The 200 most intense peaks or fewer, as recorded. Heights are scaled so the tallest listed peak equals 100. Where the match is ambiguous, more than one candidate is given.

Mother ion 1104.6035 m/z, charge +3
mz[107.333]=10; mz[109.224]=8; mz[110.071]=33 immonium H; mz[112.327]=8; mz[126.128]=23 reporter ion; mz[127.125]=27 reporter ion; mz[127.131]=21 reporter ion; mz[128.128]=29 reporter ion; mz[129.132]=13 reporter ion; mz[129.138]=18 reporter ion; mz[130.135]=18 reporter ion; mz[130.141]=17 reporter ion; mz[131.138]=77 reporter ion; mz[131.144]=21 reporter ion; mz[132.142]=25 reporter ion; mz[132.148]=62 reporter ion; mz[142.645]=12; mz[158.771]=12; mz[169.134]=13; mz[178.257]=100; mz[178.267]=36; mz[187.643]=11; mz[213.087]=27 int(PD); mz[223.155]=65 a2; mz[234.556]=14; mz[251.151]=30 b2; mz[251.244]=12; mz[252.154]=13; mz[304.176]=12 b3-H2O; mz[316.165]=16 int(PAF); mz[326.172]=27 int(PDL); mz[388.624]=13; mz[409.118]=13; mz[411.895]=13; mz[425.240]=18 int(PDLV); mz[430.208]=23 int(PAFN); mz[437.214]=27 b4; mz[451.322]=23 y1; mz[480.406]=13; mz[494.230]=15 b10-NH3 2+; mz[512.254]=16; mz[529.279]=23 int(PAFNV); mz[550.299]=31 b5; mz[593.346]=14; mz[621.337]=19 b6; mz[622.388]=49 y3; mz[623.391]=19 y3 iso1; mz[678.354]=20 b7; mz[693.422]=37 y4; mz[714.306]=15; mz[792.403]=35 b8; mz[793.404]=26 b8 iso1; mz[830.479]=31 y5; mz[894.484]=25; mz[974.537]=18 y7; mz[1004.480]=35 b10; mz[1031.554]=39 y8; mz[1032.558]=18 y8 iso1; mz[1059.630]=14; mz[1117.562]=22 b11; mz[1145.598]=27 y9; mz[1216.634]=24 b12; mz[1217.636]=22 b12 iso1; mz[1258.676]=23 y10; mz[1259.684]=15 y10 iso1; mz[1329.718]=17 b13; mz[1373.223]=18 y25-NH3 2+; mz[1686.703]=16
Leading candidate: HIADLAGNPDLVLPVPAFNVINGGSHAGNK(tmtpro), high
Calculated mass: 3310.7747 Da | Mass error: +4.2 ppm | Share of listed intensity explained: 75% | Cleavages seen: 18 of 29 | Protein match: Beta-enolase (Eno3, P21550) | Taxon: Mus musculus | Observed mass: 3310.789 Da

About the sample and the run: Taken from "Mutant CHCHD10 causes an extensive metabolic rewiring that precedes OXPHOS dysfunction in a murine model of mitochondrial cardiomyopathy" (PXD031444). Organism: Mus musculus. The sample: material: heart. Digestion: trypsin. MS2 spectra: HCD, acquired on Orbitrap Fusion Lumos.